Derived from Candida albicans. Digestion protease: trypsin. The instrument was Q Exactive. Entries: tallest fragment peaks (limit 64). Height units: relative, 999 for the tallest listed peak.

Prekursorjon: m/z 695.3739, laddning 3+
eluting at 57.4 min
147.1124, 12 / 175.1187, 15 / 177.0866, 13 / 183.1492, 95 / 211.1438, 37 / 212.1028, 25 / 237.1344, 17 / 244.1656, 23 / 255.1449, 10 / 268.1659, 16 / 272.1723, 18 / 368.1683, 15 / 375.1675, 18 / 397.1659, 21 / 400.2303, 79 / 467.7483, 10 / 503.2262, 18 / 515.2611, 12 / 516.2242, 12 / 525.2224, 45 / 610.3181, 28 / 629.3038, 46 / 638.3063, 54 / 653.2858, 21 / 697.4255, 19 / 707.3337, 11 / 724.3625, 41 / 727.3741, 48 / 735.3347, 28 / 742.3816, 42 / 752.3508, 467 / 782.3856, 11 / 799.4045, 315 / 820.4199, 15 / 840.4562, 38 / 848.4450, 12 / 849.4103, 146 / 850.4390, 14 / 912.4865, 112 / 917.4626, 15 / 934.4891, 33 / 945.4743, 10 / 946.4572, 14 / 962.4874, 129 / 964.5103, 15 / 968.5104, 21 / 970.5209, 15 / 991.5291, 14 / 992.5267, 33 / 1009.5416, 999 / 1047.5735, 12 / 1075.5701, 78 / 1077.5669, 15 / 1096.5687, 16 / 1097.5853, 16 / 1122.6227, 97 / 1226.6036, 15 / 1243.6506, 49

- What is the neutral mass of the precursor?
  2083.100 Da, calculated as (m/z − 1.00728) × 3.

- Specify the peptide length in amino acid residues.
  The peptide is 18 residues long.

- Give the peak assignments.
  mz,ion
175.1187,y_1
183.1492,int(PL-CO)
211.1438,int(PL)
212.1028,int(NP)
237.1344,b_2
255.1449,y_2-NH3
268.1659,int(PIG)
272.1723,y_2
368.1683,b_6-NH3++
397.1659,b_3
400.2303,y_3
515.2611,y_4
516.2242,int(C[+57.0215]QLN)
525.2224,b_4
610.3181,int(PIGLND)
629.3038,y_5
638.3063,b_5
742.3816,y_6
752.3508,b_6
782.3856,y_7-NH3
799.4045,y_7
849.4103,b_7
912.4865,y_8
934.4891,a_8
962.4874,b_8
991.5291,y_9-H2O
992.5267,y_9-NH3
1009.5416,y_9
1047.5735,a_9
1075.5701,b_9
1122.6227,y_10

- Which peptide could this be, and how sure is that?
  {"VHC[+57.0215]QLNPLLPIGLNDQPR": "near certain"}
Further peaks fit a co-eluting peptide: KGNLEANLQQFPNYQYSA (3+), giving y_2 177.0866, b_7 727.3741, b_8 840.4562, b_9 968.5104, b_10 1096.5687